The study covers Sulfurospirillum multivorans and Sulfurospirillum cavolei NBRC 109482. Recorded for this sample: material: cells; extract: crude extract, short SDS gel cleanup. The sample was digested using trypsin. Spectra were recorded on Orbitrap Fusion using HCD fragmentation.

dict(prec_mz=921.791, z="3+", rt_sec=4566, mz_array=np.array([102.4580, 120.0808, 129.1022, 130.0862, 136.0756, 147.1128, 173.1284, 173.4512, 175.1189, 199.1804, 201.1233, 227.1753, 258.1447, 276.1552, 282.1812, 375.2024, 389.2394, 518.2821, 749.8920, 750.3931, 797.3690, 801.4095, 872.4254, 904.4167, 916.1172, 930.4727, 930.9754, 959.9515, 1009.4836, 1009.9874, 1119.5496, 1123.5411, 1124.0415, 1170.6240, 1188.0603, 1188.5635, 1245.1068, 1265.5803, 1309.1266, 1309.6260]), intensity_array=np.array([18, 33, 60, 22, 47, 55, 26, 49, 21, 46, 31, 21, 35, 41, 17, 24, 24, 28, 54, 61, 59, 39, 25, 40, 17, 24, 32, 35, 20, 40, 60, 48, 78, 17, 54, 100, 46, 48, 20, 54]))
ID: IQERDFDVFDGRDPVEVLDEIEK (fairly confident, 90%)
Monoisotopic mass: 2762.3399 Da
Intensity explained: 72%
Protein: DNA gyrase subunit B (gyrB, A0AA86E118)
Residues: 672-694
Species: Sulfurospirillum multivorans
Observed mass: 2762.351 Da
Annotated peaks:
147.1128: y1
276.1552: y2
389.2394: y3
518.2821: y4
1170.6240: y10
749.8920: y13(2+)
930.4727: y16(2+)
904.4167: b7
1265.5803: b10
797.3690: b13(2+)
959.9515: b16(2+)
1009.4836: b17(2+)
1123.5411: b19(2+)
1188.0603: b20(2+)
1309.1266: b22(2+)
129.1022: y1-H2O
130.0862: y1-NH3
258.1447: y2-H2O
872.4254: y15-NH3(2+)
1188.5635: y20-NH3(2+)
916.1172: prec-NH3(3+)
120.0808: Imm-F
750.3931: y13(2+) iso1
930.9754: y16(2+) iso1
1009.9874: b17(2+) iso1
1124.0415: b19(2+) iso1
1309.6260: b22(2+) iso1